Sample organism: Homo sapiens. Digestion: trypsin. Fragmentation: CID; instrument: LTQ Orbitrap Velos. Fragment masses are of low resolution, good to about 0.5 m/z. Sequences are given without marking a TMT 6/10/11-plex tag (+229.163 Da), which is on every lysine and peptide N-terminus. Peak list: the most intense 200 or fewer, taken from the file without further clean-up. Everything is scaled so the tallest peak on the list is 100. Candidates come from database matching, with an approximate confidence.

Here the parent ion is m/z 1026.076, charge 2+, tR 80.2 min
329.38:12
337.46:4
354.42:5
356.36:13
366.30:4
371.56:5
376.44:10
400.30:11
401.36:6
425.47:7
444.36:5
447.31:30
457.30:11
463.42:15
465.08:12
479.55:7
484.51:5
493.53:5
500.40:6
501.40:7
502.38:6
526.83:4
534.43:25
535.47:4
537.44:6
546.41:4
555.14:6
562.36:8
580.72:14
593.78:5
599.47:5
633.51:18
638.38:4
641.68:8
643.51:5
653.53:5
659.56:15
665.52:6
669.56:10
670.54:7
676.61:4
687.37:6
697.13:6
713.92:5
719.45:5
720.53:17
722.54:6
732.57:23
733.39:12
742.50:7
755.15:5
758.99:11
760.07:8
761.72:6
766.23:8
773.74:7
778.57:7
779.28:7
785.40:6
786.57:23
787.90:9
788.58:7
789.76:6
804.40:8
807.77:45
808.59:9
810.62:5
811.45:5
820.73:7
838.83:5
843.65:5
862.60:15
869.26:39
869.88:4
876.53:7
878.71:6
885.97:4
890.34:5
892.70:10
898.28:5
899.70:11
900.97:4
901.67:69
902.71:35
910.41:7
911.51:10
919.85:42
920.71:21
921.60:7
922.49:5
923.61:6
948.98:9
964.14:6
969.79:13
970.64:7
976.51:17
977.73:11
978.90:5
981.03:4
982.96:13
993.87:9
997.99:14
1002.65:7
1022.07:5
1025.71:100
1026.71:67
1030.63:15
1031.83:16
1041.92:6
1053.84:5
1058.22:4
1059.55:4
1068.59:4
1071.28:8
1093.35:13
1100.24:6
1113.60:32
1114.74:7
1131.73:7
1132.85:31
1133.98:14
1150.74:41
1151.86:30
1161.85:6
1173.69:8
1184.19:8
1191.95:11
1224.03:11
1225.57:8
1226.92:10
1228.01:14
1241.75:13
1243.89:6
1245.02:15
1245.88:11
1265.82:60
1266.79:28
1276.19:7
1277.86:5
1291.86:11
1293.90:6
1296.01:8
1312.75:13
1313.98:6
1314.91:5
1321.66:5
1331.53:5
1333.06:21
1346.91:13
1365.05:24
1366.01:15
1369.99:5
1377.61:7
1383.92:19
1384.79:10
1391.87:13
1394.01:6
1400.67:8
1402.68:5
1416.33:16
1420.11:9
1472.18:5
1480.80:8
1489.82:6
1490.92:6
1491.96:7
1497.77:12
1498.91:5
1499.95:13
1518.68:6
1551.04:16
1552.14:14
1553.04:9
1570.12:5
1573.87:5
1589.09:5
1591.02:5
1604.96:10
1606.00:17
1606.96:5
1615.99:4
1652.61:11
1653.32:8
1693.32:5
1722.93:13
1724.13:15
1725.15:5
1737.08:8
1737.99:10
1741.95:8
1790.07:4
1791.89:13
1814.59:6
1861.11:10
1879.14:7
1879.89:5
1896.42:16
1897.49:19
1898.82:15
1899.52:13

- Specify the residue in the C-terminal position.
  The residue is lysine (K).

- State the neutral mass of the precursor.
  Subtract 1.00728 from the m/z and multiply the result by 2: 2050.137 Da.

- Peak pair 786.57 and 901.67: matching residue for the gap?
  The two peaks differ by 115.10; this matches aspartate (D), residue mass 115.03.

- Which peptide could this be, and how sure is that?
    VATWVDETLSSVASK [99%]

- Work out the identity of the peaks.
  y1	376.44
y2	463.42
y3	534.43
y4	633.51
y5	720.53
y6	807.77
y7	920.71
y9	1150.74
y10	1265.82
y11	1365.05
y12	1551.04
y14	1722.93
b1	329.38
b2	400.30
b3	501.40
b5	786.57
b6	901.67
b7	1030.63
b8	1131.73
b13	1589.09
y11-H2O	1346.91
b4-H2O	669.56
b12-H2O	1499.95
a4	659.56
y3 M+1	535.47
y6 M+1	808.59
b6 M+1	902.71
y7 M+1	921.60
y9 M+1	1151.86
y10 M+1	1266.79
y11 M+1	1366.01
y12 M+1	1552.14

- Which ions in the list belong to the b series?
  b1, b2, b3, b5, b6, b7, b8 and b13.

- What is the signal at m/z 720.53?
  Identity of m/z 720.53: y5 - the last 5 residues (SVASK), charge 1+.